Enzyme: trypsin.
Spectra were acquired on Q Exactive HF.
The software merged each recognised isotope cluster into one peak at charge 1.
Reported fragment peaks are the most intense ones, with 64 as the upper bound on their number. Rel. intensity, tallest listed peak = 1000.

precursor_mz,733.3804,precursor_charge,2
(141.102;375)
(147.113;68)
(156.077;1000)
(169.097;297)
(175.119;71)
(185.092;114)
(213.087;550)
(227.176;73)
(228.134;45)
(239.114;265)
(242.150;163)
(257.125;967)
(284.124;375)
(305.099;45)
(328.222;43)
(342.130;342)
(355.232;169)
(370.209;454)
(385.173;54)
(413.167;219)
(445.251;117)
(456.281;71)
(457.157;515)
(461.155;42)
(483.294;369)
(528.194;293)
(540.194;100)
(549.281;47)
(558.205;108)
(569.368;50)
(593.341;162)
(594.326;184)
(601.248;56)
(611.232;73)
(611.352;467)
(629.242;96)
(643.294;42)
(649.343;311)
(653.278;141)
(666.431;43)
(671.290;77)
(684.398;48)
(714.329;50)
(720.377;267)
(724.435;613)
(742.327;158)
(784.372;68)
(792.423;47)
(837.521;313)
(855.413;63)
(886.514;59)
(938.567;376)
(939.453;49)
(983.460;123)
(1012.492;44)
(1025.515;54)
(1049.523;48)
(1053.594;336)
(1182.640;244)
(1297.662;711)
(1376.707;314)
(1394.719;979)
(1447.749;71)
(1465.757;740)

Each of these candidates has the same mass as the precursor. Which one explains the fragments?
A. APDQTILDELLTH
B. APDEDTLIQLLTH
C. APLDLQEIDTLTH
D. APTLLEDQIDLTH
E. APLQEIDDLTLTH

B, which is APDEDTLIQLLTH.

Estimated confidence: 99%
Assigned peaks: 156.077 -> y1, 1394.719 -> y12, 257.125 -> y2, 1465.757 -> parent, 1297.662 -> y11, 724.435 -> y6, 213.087 -> PD internal, 457.157 -> PDED internal, 611.352 -> y5, 370.209 -> y3, 938.567 -> y8, 141.102 -> a2, 284.124 -> b3, 483.294 -> y4, 342.130 -> PDE internal, 1053.594 -> y9, 1376.707 -> y12-18, 837.521 -> y7, 169.097 -> b2, 528.194 -> b5, 239.114 -> y2-18, 1182.640 -> y10, 413.167 -> b4, 594.326 -> y5-17, 355.232 -> LIQ internal, 242.150 -> IQ internal, 593.341 -> y5-18, 742.327 -> b7, 983.460 -> b9, 185.092 -> PD-28 internal, 558.205 -> PDEDT internal, 629.242 -> b6, 671.290 -> PDEDTL internal, 227.176 -> LI internal, 611.232 -> b6-18, 456.281 -> TLIQ internal, 855.413 -> b8, 601.248 -> a6, 385.173 -> a4, 714.329 -> a7, 328.222 -> TLI internal, 461.155 -> DEDT internal